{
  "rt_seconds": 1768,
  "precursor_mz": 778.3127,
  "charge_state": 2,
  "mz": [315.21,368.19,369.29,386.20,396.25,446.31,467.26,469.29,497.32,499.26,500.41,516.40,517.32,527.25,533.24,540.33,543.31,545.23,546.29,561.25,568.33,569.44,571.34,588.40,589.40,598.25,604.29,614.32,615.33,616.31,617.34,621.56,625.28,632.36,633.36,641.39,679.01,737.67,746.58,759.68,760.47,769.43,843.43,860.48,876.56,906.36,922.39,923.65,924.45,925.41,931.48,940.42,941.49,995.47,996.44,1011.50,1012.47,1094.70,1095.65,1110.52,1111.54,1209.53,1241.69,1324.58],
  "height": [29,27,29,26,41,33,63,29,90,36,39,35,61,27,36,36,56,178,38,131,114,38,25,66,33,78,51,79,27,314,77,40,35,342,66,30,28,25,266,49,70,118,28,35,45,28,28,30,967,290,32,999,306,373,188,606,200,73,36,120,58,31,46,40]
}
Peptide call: AGADMVAPSDM(ox)M(ox)DGR
Probability correct: 40%
Competing matches: AGADM(ox)VAPSDM(ox)MDGR, 30%; AGADM(ox)VAPSDMM(ox)DGR, 30%
Too few site-determining ions to place the modification firmly.
Species: Clostridioides difficile | Measured neutral mass: 1554.611 Da
Assignments (top candidate): y5 = 641.39, y7 = 843.43, y8 = 940.42, y9 = 1011.50, y10 = 1110.52, y11 = 1241.69, b4 = 315.21, b5 = 446.31, b6 = 545.23, b7 = 616.31, b12 = 1209.53, b13 = 1324.58, y8-H2O = 922.39, y9-H2O++ = 497.32, b6-H2O = 527.25, b7-H2O = 598.25, a6 = 517.32, precursor-H2O++ = 769.43, b6 isotope = 546.29, b7 isotope = 617.34, y8 isotope = 941.49, y9 isotope = 1012.47, y10 isotope = 1111.54

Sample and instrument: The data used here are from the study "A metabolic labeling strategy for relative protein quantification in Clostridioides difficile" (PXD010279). The sample is from Clostridioides difficile 630. The sample: strain: 630Δerm; material: cells; extract: cytosolic protein fraction; medium: brain heart infusion (BHI) complex medium; time: late exponential phase; internal standard: 15N-labelled cells grown on 15N-CDCM. Protein digestion was performed with trypsin. Fragmentation: CID; instrument: LTQ Orbitrap Velos. MS2 resolution: low (0.5 m/z tolerance).